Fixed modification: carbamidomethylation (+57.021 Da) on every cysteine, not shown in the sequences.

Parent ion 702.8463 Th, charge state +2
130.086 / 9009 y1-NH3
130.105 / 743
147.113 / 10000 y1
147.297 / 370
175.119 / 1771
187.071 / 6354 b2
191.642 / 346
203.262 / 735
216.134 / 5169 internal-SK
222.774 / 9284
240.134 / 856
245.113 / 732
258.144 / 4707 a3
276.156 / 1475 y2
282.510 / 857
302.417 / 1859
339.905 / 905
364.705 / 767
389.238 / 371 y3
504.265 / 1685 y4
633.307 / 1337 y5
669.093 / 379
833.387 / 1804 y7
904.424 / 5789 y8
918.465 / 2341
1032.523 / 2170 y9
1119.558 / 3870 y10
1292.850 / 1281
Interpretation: EGVSKAEAEDIQ[Deamidated]K (prob. 0.99)
Modified residues: deamidation on Q12
Formula: C58H97N15O25
Error: +0.0 ppm
Intensity explained: 70%
Bond coverage: 10 of 12
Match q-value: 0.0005
Precursor neutral mass: 1403.678 Da
Order not fixed by the main ion series: E1-G2, E7-A8

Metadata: The peptides come from proteins digested with trypsin. The measurements were made on Q Exactive.